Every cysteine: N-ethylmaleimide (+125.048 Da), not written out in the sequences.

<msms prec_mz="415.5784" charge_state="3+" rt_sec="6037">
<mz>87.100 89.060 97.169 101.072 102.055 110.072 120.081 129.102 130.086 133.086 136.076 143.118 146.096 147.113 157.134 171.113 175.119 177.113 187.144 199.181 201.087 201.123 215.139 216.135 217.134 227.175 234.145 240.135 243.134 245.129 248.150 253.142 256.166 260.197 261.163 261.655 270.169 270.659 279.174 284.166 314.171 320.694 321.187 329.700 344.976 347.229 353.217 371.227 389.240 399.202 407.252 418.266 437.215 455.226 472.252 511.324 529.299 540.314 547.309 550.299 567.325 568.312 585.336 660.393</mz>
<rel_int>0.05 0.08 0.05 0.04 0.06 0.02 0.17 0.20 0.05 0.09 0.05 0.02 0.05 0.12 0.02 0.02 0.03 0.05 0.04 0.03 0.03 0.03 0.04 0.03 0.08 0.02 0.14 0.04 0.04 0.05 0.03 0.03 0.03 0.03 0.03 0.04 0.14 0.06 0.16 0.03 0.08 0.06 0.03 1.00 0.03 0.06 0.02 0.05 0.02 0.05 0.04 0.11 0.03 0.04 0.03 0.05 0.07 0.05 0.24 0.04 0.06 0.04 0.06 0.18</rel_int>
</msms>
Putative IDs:
  QKNTLIEALSK - 99%
Modified residues: none
Formula: C54H97N15O18
Matched intensity: 39%
Cleavages seen: 7 of 10
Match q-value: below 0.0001
Source protein: Tripeptidyl-peptidase 2 (TppII, Q9V6K1)
Residues: 1323-1333
Neutral mass: 1243.713 Da
Order taken from the database: Q1-T4
Interpreted peaks: 101.072 a_1, 102.055 E immonium, 120.081 b_2-H2O++, 129.102 y_1-H2O, 130.086 y_1-NH3, 147.113 y_1, 201.123 y_4-NH3++, 216.135 y_2-H2O, 234.145 y_2, 240.135 b_2-NH3, 284.166 b_5-H2O++, 314.171 internal-IEA, 347.229 y_3, 418.266 y_4, 455.226 b_4-NH3, 472.252 b_4, 529.299 y_5-H2O, 547.309 y_5, 567.325 b_5-H2O, 568.312 b_5-NH3, 585.336 b_5, 660.393 y_6

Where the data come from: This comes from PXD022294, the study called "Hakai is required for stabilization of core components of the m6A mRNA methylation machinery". The specimen is from Drosophila melanogaster. The sample: strain: S2R+; material: cells; genotype: control knockdown (lacZ dsRNA). Protein cleavage by trypsin. Peptides were fragmented with HCD and the spectra were recorded on Q Exactive Plus.